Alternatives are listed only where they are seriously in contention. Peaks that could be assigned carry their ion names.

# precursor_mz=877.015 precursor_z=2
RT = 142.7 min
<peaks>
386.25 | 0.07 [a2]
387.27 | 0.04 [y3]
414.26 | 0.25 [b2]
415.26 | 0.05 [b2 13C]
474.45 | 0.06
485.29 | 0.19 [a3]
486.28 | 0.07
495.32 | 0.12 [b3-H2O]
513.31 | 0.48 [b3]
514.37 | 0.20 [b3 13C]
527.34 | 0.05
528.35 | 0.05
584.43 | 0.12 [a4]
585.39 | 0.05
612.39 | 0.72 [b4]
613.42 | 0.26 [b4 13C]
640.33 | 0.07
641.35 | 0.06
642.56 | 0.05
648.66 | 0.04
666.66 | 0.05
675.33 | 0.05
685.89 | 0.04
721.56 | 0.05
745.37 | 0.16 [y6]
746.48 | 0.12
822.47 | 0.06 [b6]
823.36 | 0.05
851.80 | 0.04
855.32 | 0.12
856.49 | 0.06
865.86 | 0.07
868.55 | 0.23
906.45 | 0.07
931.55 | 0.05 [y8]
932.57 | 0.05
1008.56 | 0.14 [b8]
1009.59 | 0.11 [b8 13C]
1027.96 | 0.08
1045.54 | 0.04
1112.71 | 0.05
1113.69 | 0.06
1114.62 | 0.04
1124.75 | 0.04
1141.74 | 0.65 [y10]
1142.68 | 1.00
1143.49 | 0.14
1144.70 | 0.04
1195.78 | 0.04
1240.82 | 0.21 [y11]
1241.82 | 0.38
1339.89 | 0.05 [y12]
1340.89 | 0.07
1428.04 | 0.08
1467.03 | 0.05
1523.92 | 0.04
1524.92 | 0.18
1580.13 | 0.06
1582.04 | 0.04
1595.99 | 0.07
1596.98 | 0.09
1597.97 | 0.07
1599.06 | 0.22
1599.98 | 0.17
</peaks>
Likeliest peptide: [TMT6plex]-PSVVPIGEWTAVLR, probability 0.90
Mods: a TMT 6/10/11-plex tag on the N-terminus
Elemental formula: C79[13C]4H134N19[15N]O21
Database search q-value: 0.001
Organism: Paratrimastix pyriformis
Order not shown by the fragments: P1-S2, P5-I6, G7-E8, W9-A11, V12-R14

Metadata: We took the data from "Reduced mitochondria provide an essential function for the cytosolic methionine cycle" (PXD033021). Sample from Paratrimastix pyriformis. Experimental condition: material: cells; tmt channels: differential centrifugation subcellular fractions (LOPIT). Digestion of the proteins employed trypsin. The instrument was Orbitrap Fusion, and the fragmentation method was CID. Expect fragment mass errors of up to 0.5 m/z.